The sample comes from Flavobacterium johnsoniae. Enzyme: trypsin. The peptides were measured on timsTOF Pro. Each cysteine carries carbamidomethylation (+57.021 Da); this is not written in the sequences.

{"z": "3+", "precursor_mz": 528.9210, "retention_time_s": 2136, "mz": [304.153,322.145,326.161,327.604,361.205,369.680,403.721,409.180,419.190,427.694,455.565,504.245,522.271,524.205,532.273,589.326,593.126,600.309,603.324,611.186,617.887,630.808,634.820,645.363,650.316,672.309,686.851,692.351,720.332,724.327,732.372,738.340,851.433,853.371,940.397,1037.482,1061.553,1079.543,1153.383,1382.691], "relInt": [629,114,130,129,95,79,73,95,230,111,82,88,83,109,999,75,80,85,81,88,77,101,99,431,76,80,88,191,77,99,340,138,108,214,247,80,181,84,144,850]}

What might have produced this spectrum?
DSPSHSLESIIDER
Probability correct: 0.99

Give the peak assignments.
y3 419.190 | y9-H2O 2+ 522.271 | b5 524.205 | y4 532.273 | y11-NH3 2+ 634.820 | y5 645.363 | b7 724.327 | b8 853.371 | b9 940.397 | y9 1061.553 | y12 1382.691

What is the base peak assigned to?
The peak at m/z 532.273 belongs to y4, i.e. the last 4 residues (IDER), charge 1+.

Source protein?
LETM1-like protein (SAMN05444388_102318, A0A1M6XAK3), residues 115 to 128.

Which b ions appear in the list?
b5, b7, b8 and b9.

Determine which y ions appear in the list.
y3, y4, y5, y9 and y12.